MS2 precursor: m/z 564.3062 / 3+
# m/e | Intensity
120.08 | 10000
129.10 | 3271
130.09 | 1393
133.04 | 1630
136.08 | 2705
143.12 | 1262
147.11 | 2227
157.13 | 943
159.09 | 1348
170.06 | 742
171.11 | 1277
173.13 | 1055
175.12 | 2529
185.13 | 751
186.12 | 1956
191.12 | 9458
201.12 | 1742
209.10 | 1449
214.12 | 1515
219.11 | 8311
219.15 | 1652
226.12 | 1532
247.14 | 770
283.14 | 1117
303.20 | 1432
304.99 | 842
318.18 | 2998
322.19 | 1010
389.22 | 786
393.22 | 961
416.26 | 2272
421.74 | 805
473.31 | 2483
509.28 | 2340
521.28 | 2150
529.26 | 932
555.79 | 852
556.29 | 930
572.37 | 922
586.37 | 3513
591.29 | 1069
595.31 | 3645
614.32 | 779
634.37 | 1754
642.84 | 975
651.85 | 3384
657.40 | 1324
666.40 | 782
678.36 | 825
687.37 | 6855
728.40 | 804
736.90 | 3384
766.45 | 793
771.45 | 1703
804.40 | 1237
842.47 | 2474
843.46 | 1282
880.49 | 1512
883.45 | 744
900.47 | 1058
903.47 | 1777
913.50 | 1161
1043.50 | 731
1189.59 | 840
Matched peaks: y1 at 147.11; y3 at 303.20; y5 at 473.31; y6 at 572.37; y8 at 766.45; y9 at 880.49; y10++ at 509.28; y12 at 1189.59; y12++ at 595.31; y13++ at 651.85; y14++ at 687.37; y15++ at 736.90; b2 at 219.11; b3 at 318.18; b4 at 389.22; y1-H2O at 129.10; y1-NH3 at 130.09; y13-H2O++ at 642.84; y14-H2O++ at 678.36; y15-NH3++ at 728.40; a2 at 191.12; internal VA-CO at 143.12; internal AI-CO at 157.13; internal VA at 171.11; internal AI at 185.13; internal FV-CO at 219.15; internal FV at 247.14; Imm-F at 120.08
Interpretation: AFVAIGDHNGHVGLGVK (confident)
Matched intensity: 59% | Cleavages seen: 11 of 16 | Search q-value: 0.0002

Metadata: Digest: trypsin. MS/MS on Q Exactive HF-X, fragmentation by HCD.